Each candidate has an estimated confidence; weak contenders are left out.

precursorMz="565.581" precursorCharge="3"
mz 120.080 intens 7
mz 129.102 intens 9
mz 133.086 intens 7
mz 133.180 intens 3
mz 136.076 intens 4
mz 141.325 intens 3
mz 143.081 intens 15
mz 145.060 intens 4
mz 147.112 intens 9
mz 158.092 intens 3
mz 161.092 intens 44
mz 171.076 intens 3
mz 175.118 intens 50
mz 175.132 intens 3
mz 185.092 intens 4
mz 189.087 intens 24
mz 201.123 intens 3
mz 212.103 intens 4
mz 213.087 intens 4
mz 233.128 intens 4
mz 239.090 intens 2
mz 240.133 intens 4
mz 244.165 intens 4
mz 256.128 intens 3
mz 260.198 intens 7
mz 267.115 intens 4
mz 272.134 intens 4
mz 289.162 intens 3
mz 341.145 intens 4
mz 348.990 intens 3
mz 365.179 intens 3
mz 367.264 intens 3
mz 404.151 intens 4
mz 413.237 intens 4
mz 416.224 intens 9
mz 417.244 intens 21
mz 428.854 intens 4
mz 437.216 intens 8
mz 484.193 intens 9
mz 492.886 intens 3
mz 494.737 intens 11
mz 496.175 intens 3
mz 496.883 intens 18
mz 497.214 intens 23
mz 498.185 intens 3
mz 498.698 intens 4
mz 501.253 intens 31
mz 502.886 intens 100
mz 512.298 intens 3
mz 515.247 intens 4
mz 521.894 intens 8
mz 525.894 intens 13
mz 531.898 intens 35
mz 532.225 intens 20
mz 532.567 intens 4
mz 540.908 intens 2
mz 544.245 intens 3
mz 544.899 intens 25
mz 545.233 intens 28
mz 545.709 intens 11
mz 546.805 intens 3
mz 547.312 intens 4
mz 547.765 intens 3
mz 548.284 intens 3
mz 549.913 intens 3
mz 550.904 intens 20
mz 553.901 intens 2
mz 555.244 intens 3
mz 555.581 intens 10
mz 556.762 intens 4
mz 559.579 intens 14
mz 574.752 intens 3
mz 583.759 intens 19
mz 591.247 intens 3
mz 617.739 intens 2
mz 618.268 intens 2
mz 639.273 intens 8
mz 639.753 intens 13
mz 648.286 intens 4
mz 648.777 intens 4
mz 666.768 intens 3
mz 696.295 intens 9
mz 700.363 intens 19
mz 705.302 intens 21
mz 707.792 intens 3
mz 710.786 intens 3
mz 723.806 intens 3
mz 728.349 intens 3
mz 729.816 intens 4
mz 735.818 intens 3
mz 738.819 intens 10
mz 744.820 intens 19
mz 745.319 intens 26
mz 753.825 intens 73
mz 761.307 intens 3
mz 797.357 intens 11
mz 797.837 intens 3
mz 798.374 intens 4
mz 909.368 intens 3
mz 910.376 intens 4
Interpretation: TSPNEGLSGNPADLER and a calcium ion in place of two protons (+37.947 Da), position not fixed by the fragments
Assignment confidence: 90%
Protein: Plasma membrane calcium-transporting ATPase 1 (Atp2b1, G5E829)
Species: Mus musculus
Fragment assignments: y1-NH3 158.092, a2 161.092, b2-H2O 171.076, y1 175.118, b2 189.087, PNE internal 341.145, y3 417.244, y9++ 498.698, y14+++ 502.886, y15+++ 531.898, y10++ 555.244, precursor-H2O+++ 559.579, y11-H2O++ 574.752, y11++ 583.759, y12-H2O++ 639.273, y12++ 648.286, y13-H2O++ 696.295, y13++ 705.302, y14-H2O++ 744.820, y14-NH3++ 745.319, y14++ 753.825, y15++ 797.357, y8 909.368

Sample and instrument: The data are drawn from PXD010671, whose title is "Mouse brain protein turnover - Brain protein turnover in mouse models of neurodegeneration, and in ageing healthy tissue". Biological source: Mus musculus. The sample: medium: heavy lysine (13C6-lysine) diet. Proteins were digested with trypsin. Instrument and fragmentation method: Q Exactive, HCD.